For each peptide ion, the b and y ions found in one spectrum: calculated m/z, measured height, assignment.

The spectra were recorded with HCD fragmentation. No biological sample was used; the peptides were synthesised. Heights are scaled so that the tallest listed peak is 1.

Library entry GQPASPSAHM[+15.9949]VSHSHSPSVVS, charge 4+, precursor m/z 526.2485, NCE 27
106.05|0.32 y1
186.09|1.00 b2
205.12|0.30 y2
538.91|0.52 b16³⁺
639.64|0.41 y19³⁺
764.34|0.07 b15²⁺
807.86|0.22 b16²⁺
831.39|0.14 y16²⁺
874.90|0.22 y17²⁺
899.90|0.05 b18²⁺
910.42|0.07 y18²⁺
949.43|0.08 b19²⁺
1023.49|0.04 y10

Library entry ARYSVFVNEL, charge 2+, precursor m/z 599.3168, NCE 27
132.10|0.10 y1
261.14|0.06 y2
362.69|0.06 b6²⁺
375.19|0.12 y3
412.23|0.09 b7²⁺
469.25|0.07 b8²⁺
474.26|0.04 y4
478.24|0.04 b4
533.77|0.27 b9²⁺
577.31|0.34 b5
621.32|0.02 y5
724.38|0.83 b6
823.45|1.00 b7
937.49|0.69 b8
1066.53|0.28 b9

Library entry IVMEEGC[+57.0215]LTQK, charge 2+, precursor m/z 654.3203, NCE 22
147.11|0.05 y1
213.16|0.57 b2
275.17|0.04 y2
344.20|0.08 b3
376.22|0.10 y3
473.24|0.07 b4
489.30|0.04 y4
548.24|0.64 y9²⁺
597.78|0.10 y10²⁺
602.29|0.07 b5
649.33|0.04 y5
706.36|0.24 y6
819.34|0.03 b7
835.40|0.24 y7
932.42|0.04 b8
964.44|0.34 y8
1033.47|0.02 b9
1095.48|1.00 y9
1161.53|0.03 b10
1194.55|0.06 y10

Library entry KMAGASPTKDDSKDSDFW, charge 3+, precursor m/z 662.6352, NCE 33
205.10|1.00 y1
260.14|0.16 b2
352.17|0.40 y2
388.20|0.04 b4
459.24|0.14 b5
494.25|0.06 b10²⁺
546.27|0.34 b6
551.76|0.06 b11²⁺
595.28|0.07 b12²⁺
621.77|0.06 y10²⁺
643.32|0.02 b7
659.33|0.08 b13²⁺
672.29|0.02 y11²⁺
716.84|0.07 b14²⁺
720.82|0.11 y12²⁺
744.37|0.13 b8
760.36|0.09 b15²⁺
764.33|0.05 y13²⁺
797.35|0.05 y6
799.85|0.03 y14²⁺
817.87|0.17 b16²⁺
828.36|0.07 y15²⁺
863.88|0.19 y16²⁺
872.47|0.02 b9
884.38|0.08 y7
891.40|0.14 b17²⁺
929.40|0.12 y17²⁺
987.49|0.03 b10
999.41|0.06 y8
1102.52|0.05 b11
1114.43|0.11 y9
1189.55|0.03 b12
1242.53|0.04 y10
1440.63|0.02 y12

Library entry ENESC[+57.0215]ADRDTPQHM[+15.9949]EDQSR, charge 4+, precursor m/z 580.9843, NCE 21
244.09|0.07 b2
381.83|0.08 y9³⁺
390.21|0.03 y3
459.69|0.02 y7²⁺
505.89|0.09 y12³⁺
544.23|0.28 y13³⁺
563.22|0.14 b14³⁺
621.26|0.76 y15³⁺
622.77|0.08 y10²⁺
650.27|1.00 y16³⁺
680.28|0.06 y11²⁺
687.26|0.11 b17³⁺
693.28|0.51 y17³⁺
731.30|0.05 y18³⁺

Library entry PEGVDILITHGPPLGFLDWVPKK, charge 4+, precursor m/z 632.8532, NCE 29
147.11|0.15 y1
227.10|0.26 b2
275.21|0.06 y2
284.12|0.11 b3
329.21|0.11 y5²⁺
372.26|1.00 y3
383.19|0.12 b4
386.72|0.15 y6²⁺
443.26|0.38 y7²⁺
471.33|0.30 y4
498.22|0.19 b5
516.80|0.11 y8²⁺
530.96|0.06 y14³⁺
538.29|0.06 b10²⁺
545.31|0.15 y9²⁺
564.65|0.03 y15³⁺
566.80|0.32 b11²⁺
602.34|0.04 y16³⁺
611.30|0.18 b6
615.33|0.32 b12²⁺
650.38|0.04 y11²⁺
657.41|0.36 y5
663.86|0.04 b13²⁺
677.73|0.02 y18³⁺
698.90|0.10 y12²⁺
716.07|0.07 y19³⁺
720.40|0.19 b14²⁺
724.39|0.17 b7
727.41|0.16 y13²⁺
748.91|0.81 b15²⁺
768.10|0.15 y21³⁺
772.44|0.89 y6
795.94|0.15 y14²⁺
822.44|0.41 b16²⁺
837.47|0.07 b8
846.47|0.11 y15²⁺
885.52|0.31 y7
903.01|0.08 y16²⁺
936.50|0.27 b18²⁺
938.52|0.04 b9
959.55|0.09 y17²⁺
1032.59|0.03 y8
1073.61|0.04 y19²⁺
1089.61|0.11 y9

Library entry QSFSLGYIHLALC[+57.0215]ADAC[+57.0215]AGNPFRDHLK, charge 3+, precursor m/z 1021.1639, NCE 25
147.11|0.14 y1
216.10|0.31 b2
363.17|0.22 b3
397.26|0.24 y3
450.20|0.12 b4
693.34|0.41 y12²⁺
866.39|0.11 y15²⁺
922.93|0.18 y16²⁺
958.45|0.46 y17²⁺
1033.51|0.16 b9
1083.52|0.69 y19²⁺
1140.06|0.41 y20²⁺
1221.59|0.24 y21²⁺
1250.10|1.00 y22²⁺
1350.16|0.26 y24²⁺
1423.70|0.25 y25²⁺

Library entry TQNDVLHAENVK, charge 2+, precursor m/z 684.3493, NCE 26
147.11|0.29 y1
230.11|0.93 b2
246.18|0.12 y2
344.16|0.11 b3
360.22|0.22 y3
455.26|0.02 y8²⁺
459.18|0.31 b4
489.27|0.18 y4
512.77|0.02 y9²⁺
558.25|0.21 b5
560.30|0.50 y5
561.76|0.17 b10²⁺
569.80|0.58 y10²⁺
611.30|0.10 b11²⁺
633.83|0.19 y11²⁺
671.34|0.12 b6
697.36|0.87 y6
808.39|0.22 b7
810.45|0.83 y7
879.43|0.14 b8
909.52|0.32 y8
1008.47|0.15 b9
1024.54|0.29 y9
1122.52|0.16 b10
1138.59|1.00 y10
1221.59|0.31 b11
1266.64|0.01 y11

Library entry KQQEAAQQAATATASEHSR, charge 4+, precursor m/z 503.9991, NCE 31
175.12|0.10 y1
257.16|0.08 b2
257.63|0.08 b4²⁺
262.15|0.15 y2
293.15|0.27 b5²⁺
308.15|0.06 y5²⁺
320.49|0.03 y9³⁺
328.67|0.25 b6²⁺
343.66|0.12 y6²⁺
344.17|0.07 y10³⁺
385.22|0.09 b3
392.70|0.24 b7²⁺
394.19|0.42 y7²⁺
399.21|0.33 y3
429.71|0.48 y8²⁺
456.73|0.22 b8²⁺
480.23|0.64 y9²⁺
492.25|0.18 b9²⁺
514.26|0.44 b4
515.75|0.62 y10²⁺
528.25|0.29 y4
551.27|0.54 y11²⁺
578.29|0.05 b11²⁺
585.30|0.89 b5
615.28|0.95 y5
615.30|0.95 y12²⁺
656.34|0.90 b6
686.32|0.80 y6
750.36|0.03 y15²⁺
784.39|0.34 b7
787.37|1.00 y7
858.41|0.60 y8
912.45|0.07 b8
959.45|0.25 y9
1030.49|0.17 y10
1101.53|0.04 y11

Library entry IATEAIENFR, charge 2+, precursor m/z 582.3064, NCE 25
175.12|0.04 y1
185.13|0.53 b2
286.18|0.18 b3
322.19|0.06 y2
339.68|0.01 y5²⁺
375.20|0.02 y6²⁺
415.22|0.12 b4
436.23|0.16 y3
439.72|0.02 y7²⁺
486.26|0.17 b5
490.25|0.40 y8²⁺
525.76|0.05 y9²⁺
565.27|0.58 y4
599.34|0.05 b6
678.36|0.65 y5
728.38|0.02 b7
749.39|1.00 y6
842.43|0.01 b8
878.44|0.41 y7
979.48|0.88 y8
989.49|0.01 b9
1050.52|0.32 y9

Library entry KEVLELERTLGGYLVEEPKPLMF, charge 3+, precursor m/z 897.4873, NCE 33
166.09|0.64 y1
258.14|0.25 b2
297.13|0.73 y2
357.21|0.33 b3
410.21|0.13 y3
470.30|0.22 b4
499.29|0.11 b8²⁺
507.26|1.00 y4
549.81|0.09 b9²⁺
599.34|0.19 b5
635.36|0.16 y5
663.37|0.30 b12²⁺
712.42|0.08 b6
732.41|0.63 y6
744.91|0.56 b13²⁺
801.45|0.78 b14²⁺
850.98|0.23 b15²⁺
861.45|0.15 y7
915.50|0.21 b16²⁺
980.03|0.20 b17²⁺
990.50|0.26 y8
1046.56|0.11 y18²⁺
1089.56|0.13 y9
1167.62|0.13 y20²⁺
1202.65|0.11 y10
1217.16|0.14 y21²⁺
1268.72|0.10 b11
1281.68|0.10 y22²⁺